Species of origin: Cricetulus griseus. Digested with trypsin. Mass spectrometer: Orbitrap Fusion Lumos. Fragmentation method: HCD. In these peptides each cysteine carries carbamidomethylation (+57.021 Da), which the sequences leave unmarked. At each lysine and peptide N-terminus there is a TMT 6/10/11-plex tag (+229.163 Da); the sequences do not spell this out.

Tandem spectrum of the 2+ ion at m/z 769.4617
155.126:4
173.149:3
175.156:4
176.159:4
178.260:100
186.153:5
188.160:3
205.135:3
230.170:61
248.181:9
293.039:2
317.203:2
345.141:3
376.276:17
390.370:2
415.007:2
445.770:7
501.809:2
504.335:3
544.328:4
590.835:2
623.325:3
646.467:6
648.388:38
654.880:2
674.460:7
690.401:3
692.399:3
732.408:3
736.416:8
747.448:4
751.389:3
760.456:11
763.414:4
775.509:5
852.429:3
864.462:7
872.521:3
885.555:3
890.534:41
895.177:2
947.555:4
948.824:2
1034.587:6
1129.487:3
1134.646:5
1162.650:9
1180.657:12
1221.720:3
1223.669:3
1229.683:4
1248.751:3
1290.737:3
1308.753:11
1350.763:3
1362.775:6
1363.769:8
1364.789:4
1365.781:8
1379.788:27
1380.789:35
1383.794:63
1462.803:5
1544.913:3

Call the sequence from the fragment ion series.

The precursor has m/z 769.4617 and charge 2+, which gives a neutral mass of 1536.909 Da.

y ladder from the C-terminus, baseline water + proton = 19.018:
y1 376.276: +357.258 = K(+229.16)
y2 504.335: +128.059 = Q
y4 648.388: +144.053 = a gap that fits G + S (order open)
y5 763.414: +115.026 = D
y6 864.462: +101.048 = T
y7 1221.720: +357.258 = K(+229.16)
MH+ - last y ion: 316.20 = S with the terminal +229.16

Stepping through the b ions from the N-terminus, beginning from a proton (1.007):
b1 317.203: +316.196 = S with the terminal +229.16
b2 674.460: +357.257 = K(+229.16)
b3 775.509: +101.049 = T
b4 890.534: +115.025 = D
b5 947.555: +57.021 = G
b6 1034.587: +87.032 = S
b7 1162.650: +128.063 = Q
Difference between MH+ less water and the last b ion: 357.26 = K(+229.16)

It matches SKTDGSQK, which is 1536.908 Da by calculation.

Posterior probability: 0.99
Interpreted peaks:
230.170  whole tag
317.203  b1
376.276  y1
445.770  b4(2+)
504.335  y2
646.467  a2
648.388  y4
674.460  b2
760.456  prec-H2O(2+)
763.414  y5
775.509  b3
864.462  y6
872.521  b4-H2O
890.534  b4
947.555  b5
1034.587  b6
1134.646  a7
1162.650  b7
1221.720  y7